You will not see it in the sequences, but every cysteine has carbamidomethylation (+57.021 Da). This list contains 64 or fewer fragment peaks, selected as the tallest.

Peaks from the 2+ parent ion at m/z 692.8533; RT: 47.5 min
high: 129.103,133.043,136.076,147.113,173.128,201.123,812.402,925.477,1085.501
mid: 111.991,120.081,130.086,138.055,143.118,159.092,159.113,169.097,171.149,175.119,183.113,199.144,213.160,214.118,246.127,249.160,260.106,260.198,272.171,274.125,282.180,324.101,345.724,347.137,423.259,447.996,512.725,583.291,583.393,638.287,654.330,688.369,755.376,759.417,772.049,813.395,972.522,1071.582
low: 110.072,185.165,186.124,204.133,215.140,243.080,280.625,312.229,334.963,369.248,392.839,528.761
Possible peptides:
1. ISVCLGTACYLK: 0.99
Modifications: only the fixed ones
Molecular formula: C60H101N15O18S2
Theoretical neutral mass: 1383.6890 Da
Explained intensity: 58%
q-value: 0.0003
Protein: NADH dehydrogenase (Ubiquinone) 24 kDa subunit (TPE_0916, S5ZLF9)
Neutral mass: 1383.692 Da
Identified fragments: 129.103 y(1)-H2O, 130.086 y(1)-NH3, 133.043 imm C(cam), 136.076 imm Y, 147.113 y(1), 173.128 a(2), 183.113 b(2)-H2O, 201.123 b(2), 260.106 internal VC, 260.198 y(2), 282.180 b(3)-H2O, 324.101 internal CY, 347.137 internal SVC, 423.259 y(3), 583.291 y(4), 654.330 y(5), 755.376 y(6), 812.402 y(7), 925.477 y(8), 1085.501 y(9)

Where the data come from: Experimental condition: organism: Treponema pedis; material: cell pellet. The sample was digested using trypsin. Spectra from Q Exactive.